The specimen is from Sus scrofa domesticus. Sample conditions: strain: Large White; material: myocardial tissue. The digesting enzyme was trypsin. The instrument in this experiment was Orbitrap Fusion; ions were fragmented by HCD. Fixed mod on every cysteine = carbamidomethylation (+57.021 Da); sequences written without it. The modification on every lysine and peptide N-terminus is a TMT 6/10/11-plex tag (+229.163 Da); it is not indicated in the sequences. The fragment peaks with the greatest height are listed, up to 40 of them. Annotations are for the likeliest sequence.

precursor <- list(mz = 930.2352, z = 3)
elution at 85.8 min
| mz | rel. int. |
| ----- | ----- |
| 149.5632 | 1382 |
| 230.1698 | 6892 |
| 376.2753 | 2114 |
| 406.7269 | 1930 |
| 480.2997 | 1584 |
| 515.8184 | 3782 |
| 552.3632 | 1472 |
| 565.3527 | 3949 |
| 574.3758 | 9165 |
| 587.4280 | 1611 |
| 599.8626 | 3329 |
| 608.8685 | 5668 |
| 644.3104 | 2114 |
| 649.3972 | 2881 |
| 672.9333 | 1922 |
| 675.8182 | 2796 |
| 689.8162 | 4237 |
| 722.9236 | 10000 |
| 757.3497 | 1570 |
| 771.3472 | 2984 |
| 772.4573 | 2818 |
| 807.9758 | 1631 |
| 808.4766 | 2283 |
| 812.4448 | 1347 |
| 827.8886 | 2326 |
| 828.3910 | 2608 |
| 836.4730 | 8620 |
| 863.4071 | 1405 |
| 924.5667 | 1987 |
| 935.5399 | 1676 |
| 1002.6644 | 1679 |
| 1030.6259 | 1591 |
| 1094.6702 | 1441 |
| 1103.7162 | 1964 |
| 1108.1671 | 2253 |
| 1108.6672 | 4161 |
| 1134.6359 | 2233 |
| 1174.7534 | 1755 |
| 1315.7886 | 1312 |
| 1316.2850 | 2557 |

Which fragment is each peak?
230.1698  intact tag
376.2753  y1
480.2997  b5^2
515.8184  b6^2
552.3632  y6^2
565.3527  b7^2
574.3758  y3
587.4280  b1
599.8626  b8-H2O^2
608.8685  b8^2
649.3972  b9-H2O^2
672.9333  y9^2
722.9236  b10^2
772.4573  b11^2
807.9758  b12^2
808.4766  b12^2 isotope
924.5667  precursor-NH3^3
1002.6644  y5
1030.6259  b6
1103.7162  y6
1108.1671  b16^2
1108.6672  b16^2 isotope
1174.7534  y7
1315.7886  b9

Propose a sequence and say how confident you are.
KAETAAVSVEVAATAKPTK
ID confidence: 99%

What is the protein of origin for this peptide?
Ig-like domain-containing protein (A0A8D2BNP2), residues 559 to 577 (not unique: other genes encoding it, 9).

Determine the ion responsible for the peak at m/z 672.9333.
m/z 672.9333 is due to y9^2, that is, the last 9 residues (VAATAKPTK), charge 2+.

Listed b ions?
b1, b5, b6, b7, b8, b9, b10, b11, b12 and b16.